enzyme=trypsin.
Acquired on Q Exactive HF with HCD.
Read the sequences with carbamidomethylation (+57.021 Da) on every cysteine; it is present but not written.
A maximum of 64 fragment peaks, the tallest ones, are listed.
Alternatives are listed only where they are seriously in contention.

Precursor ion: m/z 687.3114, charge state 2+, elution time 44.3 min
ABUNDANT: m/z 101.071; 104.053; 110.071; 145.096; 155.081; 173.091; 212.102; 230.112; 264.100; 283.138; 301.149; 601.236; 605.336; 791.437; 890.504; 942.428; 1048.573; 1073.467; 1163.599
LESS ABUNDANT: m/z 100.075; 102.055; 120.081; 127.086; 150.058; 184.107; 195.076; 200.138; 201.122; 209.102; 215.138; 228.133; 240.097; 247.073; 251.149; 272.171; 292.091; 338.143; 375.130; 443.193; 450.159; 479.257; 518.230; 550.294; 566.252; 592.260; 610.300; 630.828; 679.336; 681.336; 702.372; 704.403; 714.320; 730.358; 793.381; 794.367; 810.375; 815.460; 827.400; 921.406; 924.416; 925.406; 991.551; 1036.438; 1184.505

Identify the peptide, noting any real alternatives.
ATQMDIIHAENM [0.99]

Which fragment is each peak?
101.071  Q immonium
102.055  E immonium
104.053  M immonium
110.071  H immonium
145.096  a2
150.058  y1
155.081  b2-H2O
173.091  b2
209.102  internal-HA
212.102  internal-TQ-H2O
230.112  internal-TQ
247.073  y2-NH3
251.149  internal-IH
264.100  y2
283.138  b3-H2O
301.149  b3
338.143  internal-HAE
375.130  y3-H2O
479.257  internal-DIIH
592.260  y10-H2O 2+
601.236  y5
714.320  y6
810.375  y7-NH3
827.400  y7
924.416  y8-H2O
925.406  y8-NH3
942.428  y8
1073.467  y9
1184.505  y10-NH3